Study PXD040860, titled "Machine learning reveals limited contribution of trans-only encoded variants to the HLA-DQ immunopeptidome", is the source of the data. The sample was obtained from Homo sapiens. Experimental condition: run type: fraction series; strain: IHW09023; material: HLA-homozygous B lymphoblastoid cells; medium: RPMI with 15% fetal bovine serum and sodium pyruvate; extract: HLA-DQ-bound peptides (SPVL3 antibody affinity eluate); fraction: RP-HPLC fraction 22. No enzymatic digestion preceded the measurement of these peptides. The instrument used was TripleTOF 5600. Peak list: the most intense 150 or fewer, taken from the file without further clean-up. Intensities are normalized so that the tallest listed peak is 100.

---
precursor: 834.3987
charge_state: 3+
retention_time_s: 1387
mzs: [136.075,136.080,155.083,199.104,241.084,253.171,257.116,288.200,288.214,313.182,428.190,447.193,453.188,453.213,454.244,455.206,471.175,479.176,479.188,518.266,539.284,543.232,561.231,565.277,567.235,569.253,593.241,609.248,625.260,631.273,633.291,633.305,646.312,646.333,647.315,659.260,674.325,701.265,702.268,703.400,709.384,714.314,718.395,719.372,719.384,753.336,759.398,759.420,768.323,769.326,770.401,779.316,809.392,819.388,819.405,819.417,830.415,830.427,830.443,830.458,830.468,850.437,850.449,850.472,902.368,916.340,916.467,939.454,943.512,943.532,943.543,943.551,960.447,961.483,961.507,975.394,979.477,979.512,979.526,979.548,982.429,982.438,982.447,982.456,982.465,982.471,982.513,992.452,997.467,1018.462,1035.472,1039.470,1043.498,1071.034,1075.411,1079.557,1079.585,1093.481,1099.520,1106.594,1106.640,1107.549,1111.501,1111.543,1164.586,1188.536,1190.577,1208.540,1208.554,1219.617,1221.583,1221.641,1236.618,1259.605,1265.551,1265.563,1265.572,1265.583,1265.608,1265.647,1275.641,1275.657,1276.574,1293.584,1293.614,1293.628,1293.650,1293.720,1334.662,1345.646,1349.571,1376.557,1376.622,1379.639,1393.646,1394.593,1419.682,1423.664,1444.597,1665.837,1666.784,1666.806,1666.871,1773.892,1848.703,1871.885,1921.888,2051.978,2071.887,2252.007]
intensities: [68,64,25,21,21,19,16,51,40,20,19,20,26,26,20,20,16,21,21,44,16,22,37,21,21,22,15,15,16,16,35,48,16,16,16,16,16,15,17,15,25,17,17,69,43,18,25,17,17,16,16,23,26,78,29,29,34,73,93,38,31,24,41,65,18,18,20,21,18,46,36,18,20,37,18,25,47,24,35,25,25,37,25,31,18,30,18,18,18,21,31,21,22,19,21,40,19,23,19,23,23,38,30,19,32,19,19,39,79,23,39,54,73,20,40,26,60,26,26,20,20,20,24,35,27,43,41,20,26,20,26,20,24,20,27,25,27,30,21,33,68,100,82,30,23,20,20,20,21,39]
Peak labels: Y immonium 136.075 | a2 199.104 | int(GPEY) 447.193 | b4 454.244 | int(EYW) 479.188 | y4 518.266 | y5 633.291 | b11 2+ 647.315 | b6-H2O 719.372 | y12-NH3 2+ 753.336 | y6 819.388 | b7 850.449 | b8-H2O 961.483 | b8 979.512 | y7 982.438 | b16 2+ 992.452 | a9 1079.557 | y8-H2O 1093.481 | b9 1107.549 | y8 1111.501 | y9 1208.540 | b10-NH3 1219.617 | b10 1236.618 | y10 1265.551 | b11-H2O 1275.641 | b11-NH3 1276.574 | b11 1293.628 | y11-H2O 1376.557 | y11 1394.593
Best candidate: EPRAPWIEQEGPEYWDRNTQ (confidence 0.99)
Intensity explained: 23% | Bonds covered: 11 of 19 | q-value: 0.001 | Protein's organism: Homo sapiens | Measured neutral mass: 2500.174 Da | Order not shown by the fragments: E1-A4, P5-I7, R17-Q20